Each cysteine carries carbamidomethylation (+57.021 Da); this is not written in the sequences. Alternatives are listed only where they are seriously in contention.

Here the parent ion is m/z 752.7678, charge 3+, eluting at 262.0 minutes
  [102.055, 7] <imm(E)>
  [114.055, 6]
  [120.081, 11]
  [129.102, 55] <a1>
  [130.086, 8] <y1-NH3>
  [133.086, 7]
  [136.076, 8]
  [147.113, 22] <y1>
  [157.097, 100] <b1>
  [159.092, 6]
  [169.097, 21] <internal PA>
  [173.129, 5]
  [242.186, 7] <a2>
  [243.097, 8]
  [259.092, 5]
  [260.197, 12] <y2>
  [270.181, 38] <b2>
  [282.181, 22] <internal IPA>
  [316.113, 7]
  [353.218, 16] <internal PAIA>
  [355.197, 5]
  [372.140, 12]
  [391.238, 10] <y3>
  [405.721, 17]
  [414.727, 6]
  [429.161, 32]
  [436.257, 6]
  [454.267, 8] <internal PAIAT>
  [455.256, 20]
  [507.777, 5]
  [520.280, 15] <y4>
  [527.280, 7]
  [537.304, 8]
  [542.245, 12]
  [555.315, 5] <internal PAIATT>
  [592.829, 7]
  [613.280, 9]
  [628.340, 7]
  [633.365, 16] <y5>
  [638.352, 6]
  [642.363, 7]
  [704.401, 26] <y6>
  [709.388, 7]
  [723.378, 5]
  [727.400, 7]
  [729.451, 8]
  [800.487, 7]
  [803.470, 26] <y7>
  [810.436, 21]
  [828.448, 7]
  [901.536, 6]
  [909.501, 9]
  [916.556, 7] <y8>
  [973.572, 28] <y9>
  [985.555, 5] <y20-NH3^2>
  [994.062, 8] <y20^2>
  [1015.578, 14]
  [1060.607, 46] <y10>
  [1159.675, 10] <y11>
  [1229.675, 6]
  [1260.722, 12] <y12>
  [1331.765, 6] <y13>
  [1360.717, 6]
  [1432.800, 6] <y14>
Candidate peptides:
1. (carb)-IIPAIATTTATVSGLVALEMIK (99%)
PTMs: carbamylation on the N-terminus
Molecular formula: C101H178N24O31S
Monoisotopic mass: 2255.2811 Da
Precursor error: +0.2 ppm
Intensity explained: 62%
From protein: Ubiquitin-like modifier-activating enzyme 6 (UBA6, A0AVT1)
Protein's organism: Homo sapiens
Neutral mass: 2255.282 Da
Residues the ladder does not order: P3-T8

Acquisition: The sample analysed here came from Homo sapiens. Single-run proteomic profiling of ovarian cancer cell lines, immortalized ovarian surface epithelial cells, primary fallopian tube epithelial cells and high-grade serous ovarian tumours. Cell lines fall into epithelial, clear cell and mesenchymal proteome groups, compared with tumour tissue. Experimental condition: material: cell line; strain: 59M. Proteolysis: trypsin. Fragmented by HCD.